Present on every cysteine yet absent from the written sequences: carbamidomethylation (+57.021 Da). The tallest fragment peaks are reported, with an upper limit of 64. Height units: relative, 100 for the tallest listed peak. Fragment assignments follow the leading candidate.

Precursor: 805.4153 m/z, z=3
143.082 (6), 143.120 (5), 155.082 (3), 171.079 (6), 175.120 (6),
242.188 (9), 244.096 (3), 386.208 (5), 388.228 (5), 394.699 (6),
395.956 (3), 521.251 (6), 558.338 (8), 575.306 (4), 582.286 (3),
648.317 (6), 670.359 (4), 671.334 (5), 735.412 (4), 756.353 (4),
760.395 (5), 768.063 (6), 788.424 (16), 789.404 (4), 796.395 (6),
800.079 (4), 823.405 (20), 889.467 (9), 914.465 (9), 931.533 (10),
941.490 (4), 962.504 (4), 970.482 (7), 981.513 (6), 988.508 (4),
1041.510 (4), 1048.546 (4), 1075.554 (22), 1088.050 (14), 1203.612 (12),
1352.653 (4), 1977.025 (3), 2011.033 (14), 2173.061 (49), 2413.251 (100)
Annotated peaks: 175.12: y1 | 558.34: y5 | 760.40: y7 | 988.51: y9 | 1075.55: y10 | 1203.61: y11 | 2173.06: y19 | 242.19: b2 | 670.36: b11++ | 388.23: b3-NH3
Candidate sequences:
#1 LKYENELALHQSVESDVNGLR - probable, 90%
Mods: none
Chemical formula: C104H168N30O36
Monoisotopic mass: 2413.2238 Da
Error: +0.1 ppm
Share of listed intensity explained: 28%
Cleavages seen: 7 of 20
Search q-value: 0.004

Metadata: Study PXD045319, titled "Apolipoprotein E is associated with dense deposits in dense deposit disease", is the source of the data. The sample was sourced from Homo sapiens. Conditions of this sample: material: laser-microdissected glomeruli (FFPE kidney biopsy); clinical group: dense deposit disease. The peptides come from proteins digested with trypsin.